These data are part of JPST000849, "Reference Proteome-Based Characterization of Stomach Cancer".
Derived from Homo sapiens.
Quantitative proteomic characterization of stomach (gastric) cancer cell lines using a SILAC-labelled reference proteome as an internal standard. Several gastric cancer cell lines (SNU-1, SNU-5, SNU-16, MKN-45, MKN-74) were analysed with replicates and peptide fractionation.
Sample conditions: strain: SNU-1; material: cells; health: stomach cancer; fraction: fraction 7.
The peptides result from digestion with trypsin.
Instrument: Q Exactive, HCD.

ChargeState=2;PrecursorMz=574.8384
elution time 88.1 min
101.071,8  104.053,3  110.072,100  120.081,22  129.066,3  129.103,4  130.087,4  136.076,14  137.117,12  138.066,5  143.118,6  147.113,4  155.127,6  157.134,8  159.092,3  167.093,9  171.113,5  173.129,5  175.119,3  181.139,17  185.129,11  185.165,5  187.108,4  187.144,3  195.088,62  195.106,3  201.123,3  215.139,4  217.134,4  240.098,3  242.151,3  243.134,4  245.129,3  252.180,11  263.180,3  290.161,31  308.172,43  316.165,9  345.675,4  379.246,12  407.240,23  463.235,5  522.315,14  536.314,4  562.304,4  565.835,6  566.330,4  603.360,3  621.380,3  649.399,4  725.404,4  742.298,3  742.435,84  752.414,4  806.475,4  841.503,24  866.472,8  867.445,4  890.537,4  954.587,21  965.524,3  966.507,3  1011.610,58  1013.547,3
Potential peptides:
* HGLVPFAFVR[Label:13C(6)], 99%
Modified residues: a heavy SILAC label on R10
Theoretical neutral mass: 1147.6598 Da
Matched intensity: 73%
Cleavages seen: 5 of 9
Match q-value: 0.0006
From protein: Serine/arginine-rich splicing factor 9 (SRSF9, Q13242)
Position in protein: 49-58
Organism: Homo sapiens
Measured neutral mass: 1147.662 Da
Ions assigned:
101.071,8[none]  104.053,3[none]  110.072,100[immonium H]  120.081,22[immonium F]  129.066,3[none]  129.103,4[none]  130.087,4[none]  136.076,14[none]  137.117,12[none]  138.066,5[none]  143.118,6[GL-CO internal]  147.113,4[none]  155.127,6[none]  157.134,8[none]  159.092,3[none]  167.093,9[a2]  171.113,5[GL internal]  173.129,5[none]  175.119,3[none]  181.139,17[y1]  185.129,11[none]  185.165,5[none]  187.108,4[none]  187.144,3[none]  195.088,62[b2]  195.106,3[none]  201.123,3[none]  215.139,4[none]  217.134,4[PF-CO internal]  240.098,3[none]  242.151,3[none]  243.134,4[none]  245.129,3[PF internal]  252.180,11[none]  263.180,3[y2-NH3]  290.161,31[b3-H2O]  308.172,43[b3]  316.165,9[PFA internal]  345.675,4[none]  379.246,12[a4]  407.240,23[b4]  463.235,5[PFAF internal]  522.315,14[none]  536.314,4[none]  562.304,4[PFAFV internal]  565.835,6[p-H2O++]  566.330,4[p-NH3++]  603.360,3[none]  621.380,3[none]  649.399,4[none]  725.404,4[y6-NH3]  742.298,3[none]  742.435,84[y6]  752.414,4[none]  806.475,4[none]  841.503,24[y7]  866.472,8[none]  867.445,4[none]  890.537,4[none]  954.587,21[y8]  965.524,3[none]  966.507,3[none]  1011.610,58[y9]  1013.547,3[none]